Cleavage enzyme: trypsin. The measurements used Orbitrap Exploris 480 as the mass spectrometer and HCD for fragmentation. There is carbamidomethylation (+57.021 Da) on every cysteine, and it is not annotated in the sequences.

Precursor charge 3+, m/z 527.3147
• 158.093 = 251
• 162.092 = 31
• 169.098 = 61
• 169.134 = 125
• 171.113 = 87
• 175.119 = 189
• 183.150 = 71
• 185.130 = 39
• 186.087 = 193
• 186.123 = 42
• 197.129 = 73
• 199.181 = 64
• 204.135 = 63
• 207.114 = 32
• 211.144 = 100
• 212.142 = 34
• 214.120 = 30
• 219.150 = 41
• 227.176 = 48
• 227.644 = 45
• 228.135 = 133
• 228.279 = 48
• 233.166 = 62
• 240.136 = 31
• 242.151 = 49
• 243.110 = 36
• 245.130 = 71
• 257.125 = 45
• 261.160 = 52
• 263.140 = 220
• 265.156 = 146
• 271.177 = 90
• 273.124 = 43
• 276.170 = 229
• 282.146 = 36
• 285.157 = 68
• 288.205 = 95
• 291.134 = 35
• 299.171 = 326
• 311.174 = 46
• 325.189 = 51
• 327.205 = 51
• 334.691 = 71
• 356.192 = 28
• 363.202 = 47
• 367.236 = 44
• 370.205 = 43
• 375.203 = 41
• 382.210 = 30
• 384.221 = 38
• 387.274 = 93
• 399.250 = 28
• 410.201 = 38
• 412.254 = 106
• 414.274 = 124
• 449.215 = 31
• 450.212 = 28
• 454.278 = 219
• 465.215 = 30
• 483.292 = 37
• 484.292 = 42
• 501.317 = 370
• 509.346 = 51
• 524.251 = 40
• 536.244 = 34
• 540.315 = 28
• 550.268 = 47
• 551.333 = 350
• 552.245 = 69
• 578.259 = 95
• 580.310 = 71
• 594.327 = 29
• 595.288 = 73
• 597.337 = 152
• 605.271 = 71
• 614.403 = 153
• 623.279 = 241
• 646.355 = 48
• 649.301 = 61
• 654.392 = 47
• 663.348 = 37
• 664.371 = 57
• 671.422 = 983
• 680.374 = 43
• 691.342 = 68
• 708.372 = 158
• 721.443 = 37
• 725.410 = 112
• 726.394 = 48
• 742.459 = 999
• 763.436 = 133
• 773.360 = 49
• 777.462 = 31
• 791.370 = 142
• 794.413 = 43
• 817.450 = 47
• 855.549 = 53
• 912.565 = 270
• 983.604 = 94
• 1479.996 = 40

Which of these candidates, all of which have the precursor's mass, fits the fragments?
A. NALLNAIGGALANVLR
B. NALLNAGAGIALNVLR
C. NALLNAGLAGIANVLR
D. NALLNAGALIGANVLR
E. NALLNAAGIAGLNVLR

E fits best.

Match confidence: 0.99
Assignments: 158.093 a2+, 171.113 internal-GI, 175.119 y1+, 185.130 internal-AL, 186.087 b2+, 186.123 internal-NV-CO, 199.181 internal-LL-CO, 214.120 internal-NV, 227.176 internal-LL, 228.135 internal-LN, 242.151 internal-AGI, 257.125 internal-NAA, 271.177 a3+, 282.146 b3-NH3+, 285.157 internal-GLN, 288.205 y2+, 299.171 b3+, 327.205 internal-LNV, 356.192 internal-AGLN, 387.274 y3+, 412.254 b4+, 484.292 y4-NH3+, 501.317 y4+, 580.310 b6-NH3+, 597.337 b6+, 614.403 y5+, 654.392 y6-NH3+, 671.422 y6+, 708.372 b8-NH3+, 742.459 y7+, 855.549 y8+, 912.565 y9+, 983.604 y10+